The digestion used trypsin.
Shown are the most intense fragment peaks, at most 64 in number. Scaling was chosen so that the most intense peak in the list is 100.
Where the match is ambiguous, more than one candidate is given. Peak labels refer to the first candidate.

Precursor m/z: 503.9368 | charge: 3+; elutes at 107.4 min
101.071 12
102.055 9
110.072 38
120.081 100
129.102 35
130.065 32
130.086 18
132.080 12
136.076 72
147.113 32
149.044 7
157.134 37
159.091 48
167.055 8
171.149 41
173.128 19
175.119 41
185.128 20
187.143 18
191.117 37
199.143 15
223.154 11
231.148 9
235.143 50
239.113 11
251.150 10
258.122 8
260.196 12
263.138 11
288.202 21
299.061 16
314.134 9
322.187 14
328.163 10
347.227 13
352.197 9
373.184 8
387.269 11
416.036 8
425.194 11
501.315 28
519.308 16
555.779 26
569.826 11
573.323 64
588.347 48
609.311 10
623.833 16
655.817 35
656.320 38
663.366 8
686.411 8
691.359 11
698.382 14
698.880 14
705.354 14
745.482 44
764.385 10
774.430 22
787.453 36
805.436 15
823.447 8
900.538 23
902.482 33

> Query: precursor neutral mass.
1508.789 Da, obtained as 3 × (m/z − 1.00728).

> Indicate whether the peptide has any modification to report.
No.

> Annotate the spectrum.
ion	m/z
y1+	175.119
y2+	288.202
y3+	387.269
y4+	501.315
y5+	588.347
y6+	774.430
y8+	902.482
y12++	698.382
F immonium	120.081
W immonium	159.091
y12++ isotope	698.880

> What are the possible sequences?
NAFFKGAWSNVLR
Estimated probability: 0.99

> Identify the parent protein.
ADP/ATP translocase 1 (Slc25a4, P48962), residues 268 to 280.